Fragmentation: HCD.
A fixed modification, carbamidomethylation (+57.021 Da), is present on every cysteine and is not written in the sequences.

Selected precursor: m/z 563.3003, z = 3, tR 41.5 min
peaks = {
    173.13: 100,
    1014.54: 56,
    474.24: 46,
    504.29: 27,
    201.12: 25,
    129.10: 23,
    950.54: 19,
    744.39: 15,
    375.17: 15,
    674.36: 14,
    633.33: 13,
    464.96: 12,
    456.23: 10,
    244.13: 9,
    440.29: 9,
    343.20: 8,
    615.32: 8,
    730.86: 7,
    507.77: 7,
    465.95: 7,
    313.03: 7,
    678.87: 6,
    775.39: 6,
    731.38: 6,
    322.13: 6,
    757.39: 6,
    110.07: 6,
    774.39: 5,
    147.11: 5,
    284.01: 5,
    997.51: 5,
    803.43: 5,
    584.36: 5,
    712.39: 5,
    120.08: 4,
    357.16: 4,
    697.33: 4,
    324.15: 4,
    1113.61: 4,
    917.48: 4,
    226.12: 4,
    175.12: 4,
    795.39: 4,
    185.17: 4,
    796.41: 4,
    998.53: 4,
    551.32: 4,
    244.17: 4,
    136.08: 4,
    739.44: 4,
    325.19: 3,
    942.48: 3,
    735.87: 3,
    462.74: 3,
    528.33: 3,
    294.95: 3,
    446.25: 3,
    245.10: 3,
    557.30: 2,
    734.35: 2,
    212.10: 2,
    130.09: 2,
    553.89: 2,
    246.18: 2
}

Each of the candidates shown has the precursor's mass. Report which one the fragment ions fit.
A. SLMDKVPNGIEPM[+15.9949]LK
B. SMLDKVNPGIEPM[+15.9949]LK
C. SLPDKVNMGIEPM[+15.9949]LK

Select A (SLMDKVPNGIEPM[+15.9949]LK). Matched b and y ions: 13 for A, 11 for B and 7 for C.

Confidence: 99%
Peaks accounted for: 129.10 = y1-18, 130.09 = y1-17, 147.11 = y1, 173.13 = a2, 201.12 = b2, 212.10 = PN internal, 244.13 = y4-17^2, 245.10 = PM[+15.9949] internal, 343.20 = DKV internal, 375.17 = MDK internal, 440.29 = y4-64, 474.24 = MDKV internal, 504.29 = y4, 507.77 = y9^2, 615.32 = y5-18, 633.33 = y5, 674.36 = b6, 678.87 = y12^2, 712.39 = y13-64^2, 735.87 = y13-17^2, 739.44 = y7-64, 744.39 = y13^2, 803.43 = y7, 917.48 = y8, 942.48 = b9, 950.54 = y9-64, 997.51 = y9-17, 1014.54 = y9, 1113.61 = y10